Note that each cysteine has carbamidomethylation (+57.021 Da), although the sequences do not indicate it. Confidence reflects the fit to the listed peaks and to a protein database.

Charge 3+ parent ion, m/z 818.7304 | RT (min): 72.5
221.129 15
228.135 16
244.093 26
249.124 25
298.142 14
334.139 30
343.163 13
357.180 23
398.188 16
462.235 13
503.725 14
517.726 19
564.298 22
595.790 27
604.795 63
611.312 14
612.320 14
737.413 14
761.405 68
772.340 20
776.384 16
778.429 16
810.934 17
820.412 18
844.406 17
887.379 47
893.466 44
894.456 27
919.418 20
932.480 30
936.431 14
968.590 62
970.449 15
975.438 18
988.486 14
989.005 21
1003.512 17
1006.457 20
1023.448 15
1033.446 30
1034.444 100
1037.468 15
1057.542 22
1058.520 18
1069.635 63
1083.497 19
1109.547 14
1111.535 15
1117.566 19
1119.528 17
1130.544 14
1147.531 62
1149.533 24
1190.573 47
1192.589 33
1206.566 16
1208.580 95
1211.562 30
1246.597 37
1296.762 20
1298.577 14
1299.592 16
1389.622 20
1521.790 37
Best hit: M[Oxidation]HITLCDFIVPW[Dioxidation]DTLSTTQK [0.85]
Mods: oxidation on M1 and dioxidation on W12
Molecular formula: C108H168N26O35S2
Cleavages seen: 11 of 19
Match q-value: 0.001
Protein match: Metalloproteinase inhibitor 2 (TIMP2, P16035)
Residues: 122-141
Precursor neutral mass: 2453.169 Da
Residues the ladder does not order: M1-I3, T4-L5, T14-L15, S16-K20
Ion assignments:
221.129 15 unknown
228.135 16 unknown
244.093 26 unknown
249.124 25 unknown
298.142 14 unknown
334.139 30 unknown
343.163 13 unknown
357.180 23 unknown
398.188 16 b3
462.235 13 unknown
503.725 14 unknown
517.726 19 b8++
564.298 22 y5
595.790 27 y10-H2O++
604.795 63 y10++
611.312 14 unknown
612.320 14 b5
737.413 14 unknown
761.405 68 y7-NH3
772.340 20 b6
776.384 16 unknown
778.429 16 y7
810.934 17 unknown
820.412 18 unknown
844.406 17 unknown
887.379 47 b7
893.466 44 y8
894.456 27 unknown
919.418 20 unknown
932.480 30 unknown
936.431 14 unknown
968.590 62 unknown
970.449 15 b8-CH4SO
975.438 18 unknown
988.486 14 unknown
989.005 21 unknown
1003.512 17 unknown
1006.457 20 a8
1023.448 15 unknown
1033.446 30 unknown
1034.444 100 b8
1037.468 15 unknown
1057.542 22 unknown
1058.520 18 unknown
1069.635 63 unknown
1083.497 19 unknown
1109.547 14 unknown
1111.535 15 y9
1117.566 19 unknown
1119.528 17 a9
1130.544 14 unknown
1147.531 62 b9
1149.533 24 unknown
1190.573 47 y10-H2O
1192.589 33 unknown
1206.566 16 unknown
1208.580 95 y10
1211.562 30 unknown
1246.597 37 b10
1296.762 20 unknown
1298.577 14 unknown
1299.592 16 unknown
1389.622 20 unknown
1521.790 37 unknown

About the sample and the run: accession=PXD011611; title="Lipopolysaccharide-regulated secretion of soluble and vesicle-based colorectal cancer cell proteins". The biological material was derived from Homo sapiens. Conditioned medium collected after 18 h ± LPS, concentrated, ultracentrifuged into EV pellet and soluble fraction; SDS-PAGE, lanes cut in 3 slices, in-gel trypsin digestion; nanoLC C18 60 min gradient, Q Exactive top-10 HCD DDA. Sample details: health: colorectal cancer. The protease here was trypsin. The spectra come from Q Exactive, and fragmentation was by HCD.